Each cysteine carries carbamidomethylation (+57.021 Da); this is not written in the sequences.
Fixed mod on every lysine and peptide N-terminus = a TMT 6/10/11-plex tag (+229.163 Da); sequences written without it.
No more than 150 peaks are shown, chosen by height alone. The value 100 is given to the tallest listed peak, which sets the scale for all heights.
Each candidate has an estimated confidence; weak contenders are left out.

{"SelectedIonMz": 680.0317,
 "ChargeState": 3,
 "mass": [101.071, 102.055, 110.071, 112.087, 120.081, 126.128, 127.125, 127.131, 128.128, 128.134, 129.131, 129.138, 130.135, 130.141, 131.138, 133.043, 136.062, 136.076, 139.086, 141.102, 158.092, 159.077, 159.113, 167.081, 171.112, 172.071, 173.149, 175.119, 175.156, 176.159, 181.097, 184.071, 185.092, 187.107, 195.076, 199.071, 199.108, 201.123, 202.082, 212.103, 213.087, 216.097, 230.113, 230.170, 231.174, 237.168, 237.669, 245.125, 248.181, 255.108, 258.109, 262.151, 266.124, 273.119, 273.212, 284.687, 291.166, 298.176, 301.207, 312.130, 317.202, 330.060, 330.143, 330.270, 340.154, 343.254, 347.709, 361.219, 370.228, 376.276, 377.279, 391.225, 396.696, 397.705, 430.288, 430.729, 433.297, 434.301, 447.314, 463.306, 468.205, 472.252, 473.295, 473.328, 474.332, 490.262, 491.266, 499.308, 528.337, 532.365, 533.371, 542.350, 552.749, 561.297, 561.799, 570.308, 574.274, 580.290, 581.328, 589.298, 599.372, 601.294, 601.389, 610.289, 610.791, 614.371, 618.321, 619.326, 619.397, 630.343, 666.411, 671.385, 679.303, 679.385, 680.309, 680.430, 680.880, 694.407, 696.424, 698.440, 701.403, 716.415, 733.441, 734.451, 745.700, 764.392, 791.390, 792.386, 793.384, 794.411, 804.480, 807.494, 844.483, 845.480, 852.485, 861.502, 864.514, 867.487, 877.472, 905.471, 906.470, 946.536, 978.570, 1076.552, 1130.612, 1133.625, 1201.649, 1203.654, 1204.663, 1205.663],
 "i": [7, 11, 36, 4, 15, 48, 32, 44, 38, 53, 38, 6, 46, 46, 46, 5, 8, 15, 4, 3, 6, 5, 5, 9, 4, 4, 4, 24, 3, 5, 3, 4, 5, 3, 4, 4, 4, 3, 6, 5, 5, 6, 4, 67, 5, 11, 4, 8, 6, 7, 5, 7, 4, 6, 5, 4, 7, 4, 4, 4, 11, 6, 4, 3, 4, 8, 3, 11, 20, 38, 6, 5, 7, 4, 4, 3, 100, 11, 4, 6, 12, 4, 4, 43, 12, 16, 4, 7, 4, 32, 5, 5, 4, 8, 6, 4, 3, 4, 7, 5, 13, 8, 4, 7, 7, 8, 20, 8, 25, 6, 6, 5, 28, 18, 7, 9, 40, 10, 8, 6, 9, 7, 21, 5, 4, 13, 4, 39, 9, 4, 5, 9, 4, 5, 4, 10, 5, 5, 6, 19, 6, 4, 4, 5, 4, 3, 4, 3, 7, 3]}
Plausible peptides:
  AS[Phospho]PNLIGNTGANSVGK	almost certain, 99%
Modified residues: phosphorylation on S2 | Formula: C78[13C]8H147N22[15N]2O30P | Theoretical neutral mass: 2037.0662 Da | Share of listed intensity explained: 54% | Bond coverage: 11 of 15 | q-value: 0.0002 | Residues whose order the peaks leave open: P3-L5, G7-T9
Ions assigned: 126.128 -> tag reporter, 127.125 -> tag reporter, 127.131 -> tag reporter, 128.128 -> tag reporter, 128.134 -> tag reporter, 129.131 -> tag reporter, 129.138 -> tag reporter, 130.135 -> tag reporter, 130.141 -> tag reporter, 131.138 -> tag reporter, 212.103 -> internal TGA-18, 230.113 -> internal TGA, 230.170 -> whole tag, 231.174 -> whole tag isotope, 255.108 -> internal GNT-18, 273.119 -> internal GNT, 273.212 -> a1, 301.207 -> b1, 330.143 -> internal GNTG, 370.228 -> b2-98, 376.276 -> y1, 377.279 -> y1 isotope, 433.297 -> y2, 434.301 -> y2 isotope, 468.205 -> b2, 532.365 -> y3, 533.371 -> y3 isotope, 581.328 -> b4-98, 601.389 -> y4-18, 619.397 -> y4, 671.385 -> y12-18^2+, 694.407 -> b5-98, 716.415 -> y5-17, 733.441 -> y5, 734.451 -> y5 isotope, 764.392 -> a5, 792.386 -> b5, 793.384 -> b5 isotope, 804.480 -> y6, 807.494 -> b6-98, 861.502 -> y7, 864.514 -> b7-98, 877.472 -> a6, 905.471 -> b6, 906.470 -> b6 isotope

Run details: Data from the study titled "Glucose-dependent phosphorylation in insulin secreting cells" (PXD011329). Taxonomy: Rattus norvegicus. Experimental condition: strain: INS-1E; material: cell lysate; medium: Krebs-Ringer bicarbonate HEPES buffer; extract: TiO2 phosphopeptide-enriched; multiplexed conditions: high glucose 16.7 mM and low glucose 2.5 mM at 5, 30 and 60 min. Protease for the digest: trypsin. Tandem mass spectra were obtained on LTQ Orbitrap Elite.